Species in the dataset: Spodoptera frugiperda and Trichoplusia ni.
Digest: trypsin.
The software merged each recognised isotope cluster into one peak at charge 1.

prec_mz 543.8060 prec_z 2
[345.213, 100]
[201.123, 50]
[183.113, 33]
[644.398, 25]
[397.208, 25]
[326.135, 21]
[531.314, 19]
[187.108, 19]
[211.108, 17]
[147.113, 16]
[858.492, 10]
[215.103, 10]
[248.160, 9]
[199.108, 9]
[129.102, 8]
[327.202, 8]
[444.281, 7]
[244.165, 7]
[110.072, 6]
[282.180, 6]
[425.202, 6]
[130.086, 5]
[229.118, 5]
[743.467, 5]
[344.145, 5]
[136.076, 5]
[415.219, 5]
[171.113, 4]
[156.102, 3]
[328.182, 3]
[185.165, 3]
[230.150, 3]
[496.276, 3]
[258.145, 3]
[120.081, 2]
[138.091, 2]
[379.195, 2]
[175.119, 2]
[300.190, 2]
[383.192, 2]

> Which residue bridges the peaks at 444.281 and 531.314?
The spacing of 87.033 matches serine (S), whose residue mass is 87.032.

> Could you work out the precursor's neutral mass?
Mass (neutral) 1085.597 Da, computed as (m/z − 1.00728) × 2.

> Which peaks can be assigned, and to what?
ion	m/z
y(1)	147.113
y(2)	248.160
y(3)	345.213
y(4)	444.281
y(5)	531.314
y(6)	644.398
y(7)	743.467
y(8)	858.492
b(2)	229.118
b(3)	344.145
y(1)-H2O	129.102
y(1)-NH3	130.086
y(2)-H2O	230.150
y(3)-H2O	327.202
b(2)-H2O	211.108
b(3)-H2O	326.135
b(4)-H2O	425.202
a(2)	201.123
internal-PT-CO	171.113
internal-SV	187.108
internal-PT	199.108
internal-VD	215.103
internal-VIS-H2O	282.180
internal-VIS	300.190
internal-DVIS	415.219

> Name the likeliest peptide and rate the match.
EVDVISVPTK, firm, 99%

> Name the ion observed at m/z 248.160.
The m/z 248.160 peak is y(2), meaning the last 2 residues (TK), charge 1+.

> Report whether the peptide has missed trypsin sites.
None present.